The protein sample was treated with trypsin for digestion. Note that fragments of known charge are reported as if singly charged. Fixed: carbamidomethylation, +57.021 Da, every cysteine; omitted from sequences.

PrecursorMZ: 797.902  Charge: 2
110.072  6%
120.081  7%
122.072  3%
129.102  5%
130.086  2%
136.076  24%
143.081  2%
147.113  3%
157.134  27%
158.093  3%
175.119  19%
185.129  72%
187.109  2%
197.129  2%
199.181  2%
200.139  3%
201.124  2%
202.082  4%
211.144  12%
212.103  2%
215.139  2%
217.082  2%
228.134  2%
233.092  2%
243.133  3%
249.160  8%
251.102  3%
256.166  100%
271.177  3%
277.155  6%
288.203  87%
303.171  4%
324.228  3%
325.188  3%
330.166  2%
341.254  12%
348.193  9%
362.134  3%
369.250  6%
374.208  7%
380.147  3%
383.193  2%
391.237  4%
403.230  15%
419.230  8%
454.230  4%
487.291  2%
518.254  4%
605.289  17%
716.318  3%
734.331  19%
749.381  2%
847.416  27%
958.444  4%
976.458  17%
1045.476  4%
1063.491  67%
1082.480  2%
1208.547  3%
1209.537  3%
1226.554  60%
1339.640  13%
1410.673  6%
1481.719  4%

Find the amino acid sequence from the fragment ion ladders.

The 2+ precursor at m/z 797.902 corresponds to a neutral mass of 1593.789 Da.

y ions in order from the C-terminus, measured from water plus a proton (19.018):
y1 175.119: +156.101 = R
y2 288.203: +113.084 = L/I
y3 403.230: +115.027 = D
y4 518.254: +115.024 = D
y5 605.289: +87.035 = S
y6 734.331: +129.042 = E
y7 847.416: +113.085 = L/I
y8 976.458: +129.042 = E
y9 1063.491: +87.033 = S
y10 1226.554: +163.063 = Y
y11 1339.640: +113.086 = L/I
y12 1410.673: +71.033 = A
y13 1481.719: +71.046 = A
From the final y ion to the full peptide (MH+): 113.08 = L/I

b series from the N-terminal end, starting value H+ (1.007):
b2 185.129: +184.122 = a gap, perhaps A + L/I
b3 256.166: +71.037 = A
b4 369.250: +113.084 = L/I

The sequence assigned to this spectrum is IAALYSEIESDDIR, and its computed mass is 1593.789 Da. Telling L from I takes more than these masses.

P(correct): 0.99
Identified fragments:
ion	m/z
immonium Y	136.076
AA internal	143.081
a2	157.134
y1-NH3	158.093
y1	175.119
b2	185.129
EI-CO internal	215.139
SE internal	217.082
YS-H2O internal	233.092
EI internal	243.133
LY-CO internal	249.160
YS internal	251.102
b3	256.166
y2-NH3	271.177
LY internal	277.155
y2	288.203
SEI internal	330.166
a4	341.254
ALY internal	348.193
YSE-H2O internal	362.134
b4	369.250
YSE internal	380.147
y3	403.230
AALY internal	419.230
y4	518.254
y5	605.289
y6-H2O	716.318
y6	734.331
y7	847.416
y8-H2O	958.444
y8	976.458
y9-H2O	1045.476
y9	1063.491
y10-H2O	1208.547
y10-NH3	1209.537
y10	1226.554
y11	1339.640
y12	1410.673
y13	1481.719